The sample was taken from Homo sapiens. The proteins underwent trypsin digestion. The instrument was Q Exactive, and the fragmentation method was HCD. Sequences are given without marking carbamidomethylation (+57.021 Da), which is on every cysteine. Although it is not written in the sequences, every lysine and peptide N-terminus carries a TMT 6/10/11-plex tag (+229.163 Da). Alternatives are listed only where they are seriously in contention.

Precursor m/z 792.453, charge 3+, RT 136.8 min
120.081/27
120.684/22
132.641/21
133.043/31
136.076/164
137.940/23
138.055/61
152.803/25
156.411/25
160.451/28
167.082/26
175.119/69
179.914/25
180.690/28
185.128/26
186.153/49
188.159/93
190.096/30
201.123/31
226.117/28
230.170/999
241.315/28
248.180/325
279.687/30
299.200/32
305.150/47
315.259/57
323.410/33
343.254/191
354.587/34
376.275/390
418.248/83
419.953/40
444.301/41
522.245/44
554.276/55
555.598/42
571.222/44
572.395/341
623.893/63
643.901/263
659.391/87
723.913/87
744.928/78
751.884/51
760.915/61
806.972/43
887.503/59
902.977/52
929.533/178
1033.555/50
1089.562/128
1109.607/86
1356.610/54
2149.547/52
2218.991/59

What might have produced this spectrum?
LTQSLDSDKPMEPVK
Reliability: near certain
Competing matches: none found

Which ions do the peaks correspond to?
230.170 = intact tag | 376.275 = y_1 | 572.395 = y_3 | 643.901 = y_7^2 | 343.254 = b_1 | 929.533 = y_6 | 1089.562 = b_8 | 659.391 = b_4 | 723.913 = b_9^2 | 744.928 = y_9^2 | 887.503 = b_6 | 315.259 = a_1 | 444.301 = b_2

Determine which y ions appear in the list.
y1, y3, y6, y7 and y9.

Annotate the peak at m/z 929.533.
The peak at m/z 929.533 comes from y_6, that is, the last 6 residues (PMEPVK), charge 1+.

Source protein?
Ras-associated and pleckstrin homology domains-containing protein 1 (RAPH1, Q70E73), residues 38 to 52.